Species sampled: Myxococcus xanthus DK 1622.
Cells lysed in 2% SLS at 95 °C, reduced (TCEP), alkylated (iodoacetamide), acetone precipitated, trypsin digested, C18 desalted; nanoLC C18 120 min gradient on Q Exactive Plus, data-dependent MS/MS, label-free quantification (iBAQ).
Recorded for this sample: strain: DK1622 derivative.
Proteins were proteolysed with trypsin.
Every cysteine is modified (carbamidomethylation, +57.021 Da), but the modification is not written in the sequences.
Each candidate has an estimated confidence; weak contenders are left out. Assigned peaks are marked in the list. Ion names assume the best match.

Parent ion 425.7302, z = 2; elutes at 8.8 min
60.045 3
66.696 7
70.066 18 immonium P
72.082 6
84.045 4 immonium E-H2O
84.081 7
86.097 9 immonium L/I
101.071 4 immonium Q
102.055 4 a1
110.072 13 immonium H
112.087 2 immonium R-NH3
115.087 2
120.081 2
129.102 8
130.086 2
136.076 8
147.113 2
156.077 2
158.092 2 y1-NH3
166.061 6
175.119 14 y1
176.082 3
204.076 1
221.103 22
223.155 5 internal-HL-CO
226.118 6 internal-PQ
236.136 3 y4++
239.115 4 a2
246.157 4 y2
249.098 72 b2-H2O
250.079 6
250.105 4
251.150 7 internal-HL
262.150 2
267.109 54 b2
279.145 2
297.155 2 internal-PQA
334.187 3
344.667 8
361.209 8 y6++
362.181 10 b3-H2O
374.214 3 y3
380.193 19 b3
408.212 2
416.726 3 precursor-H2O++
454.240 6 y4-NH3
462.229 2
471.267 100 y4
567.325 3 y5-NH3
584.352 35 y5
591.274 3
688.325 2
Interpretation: EHLPQAR (99%)
Precursor mass error: +0.2 ppm | Matched intensity: 78% | Bonds covered: 6 of 6 | Source protein: Amino acid adenyltransferase (MXAN_4305, Q1D4E3) | Location: 292-298 | Protein's organism: Myxococcus xanthus | Precursor neutral mass: 849.446 Da | Residues the ladder does not order: none